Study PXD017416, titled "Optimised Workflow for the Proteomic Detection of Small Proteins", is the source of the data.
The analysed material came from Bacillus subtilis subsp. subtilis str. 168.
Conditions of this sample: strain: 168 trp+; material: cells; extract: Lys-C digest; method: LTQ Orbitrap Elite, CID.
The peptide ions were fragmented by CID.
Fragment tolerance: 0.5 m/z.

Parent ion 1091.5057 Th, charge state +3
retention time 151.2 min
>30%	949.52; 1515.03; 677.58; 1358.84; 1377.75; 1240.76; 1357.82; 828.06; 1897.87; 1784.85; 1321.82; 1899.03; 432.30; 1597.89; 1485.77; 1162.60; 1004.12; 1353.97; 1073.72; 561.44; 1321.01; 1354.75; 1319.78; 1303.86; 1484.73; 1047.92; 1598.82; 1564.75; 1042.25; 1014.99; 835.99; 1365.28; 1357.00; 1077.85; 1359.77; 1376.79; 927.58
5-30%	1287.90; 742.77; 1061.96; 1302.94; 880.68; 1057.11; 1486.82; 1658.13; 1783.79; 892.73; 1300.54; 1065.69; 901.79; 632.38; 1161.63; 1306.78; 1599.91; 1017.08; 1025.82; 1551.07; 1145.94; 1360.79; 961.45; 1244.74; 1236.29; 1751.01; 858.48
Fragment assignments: none made
Suggested sequence: no peptide assigned
Neutral mass: 3271.495 Da